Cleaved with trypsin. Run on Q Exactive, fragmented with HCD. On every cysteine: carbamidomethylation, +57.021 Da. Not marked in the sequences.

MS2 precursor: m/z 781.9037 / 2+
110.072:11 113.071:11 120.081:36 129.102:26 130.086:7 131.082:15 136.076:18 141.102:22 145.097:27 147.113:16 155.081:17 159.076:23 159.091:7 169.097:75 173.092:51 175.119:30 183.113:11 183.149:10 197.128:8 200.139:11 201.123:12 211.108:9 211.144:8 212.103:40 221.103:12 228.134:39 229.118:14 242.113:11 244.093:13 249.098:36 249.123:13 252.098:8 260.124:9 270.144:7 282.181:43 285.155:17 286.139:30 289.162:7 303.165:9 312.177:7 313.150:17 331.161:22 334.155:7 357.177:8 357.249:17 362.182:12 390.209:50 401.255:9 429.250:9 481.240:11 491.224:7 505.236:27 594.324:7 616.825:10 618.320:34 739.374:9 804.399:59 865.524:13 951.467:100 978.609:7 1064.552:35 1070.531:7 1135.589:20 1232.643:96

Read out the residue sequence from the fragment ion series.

Precursor neutral mass is 1561.793 Da (m/z 781.9037, charge state 2+).

Series: y; read from: C-terminus; start: water plus a proton (19.018):
y1 175.119: +156.101 = R
y2 289.162: +114.043 = N
y3 390.209: +101.047 = T
y4 505.236: +115.027 = D
y5 618.320: +113.084 = L/I
y6 804.399: +186.079 = W
y7 951.467: +147.068 = F
y8 1064.552: +113.085 = L/I
y9 1135.589: +71.037 = A
y10 1232.643: +97.054 = P
From the final y ion to the full peptide (MH+): 330.16 = residues not identified by this step

For the b series, read from the N-terminus and start from a proton (1.007):
b2 173.092: +172.085 = a gap consistent with A + T
b4 331.161: +158.069 = a gap consistent with A + S, or G + T

So far the sequence reads [172.085 Da][158.069 Da]PALFWLDTNR, with masses in place of the unread parts. L is written for L/I.

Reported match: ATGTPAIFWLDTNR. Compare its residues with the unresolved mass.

172.085 Da is AT, whose residues add up to 172.085.
158.069 Da is GT, whose residues add up to 158.069.
Peptide mass: 1561.789 Da (calculated).

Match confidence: 99%
Peak identities: 175.12 [y(1)+], 289.16 [y(2)+], 390.21 [y(3)+], 505.24 [y(4)+], 618.32 [y(5)+], 804.40 [y(6)+], 951.47 [y(7)+], 1064.55 [y(8)+], 1135.59 [y(9)+], 1232.64 [y(10)+], 616.83 [y(10)++], 173.09 [b(2)+], 331.16 [b(4)+], 155.08 [b(2)-H2O+], 212.10 [b(3)-H2O+], 313.15 [b(4)-H2O+], 481.24 [b(6)-H2O+], 594.32 [b(7)-H2O+], 145.10 [a(2)+], 303.17 [a(4)+], 131.08 [int TG-CO], 141.10 [int PA-CO], 159.08 [int TG], 169.10 [int PA], 201.12 [int LD-CO], 229.12 [int LD], 242.11 [int TGT-H2O], 260.12 [int TGT], 270.14 [int TPA], 282.18 [int PAI], 334.16 [int FW], 357.18 [int TGTP], 429.25 [int PAIF], 120.08 [immonium F], 159.09 [immonium W]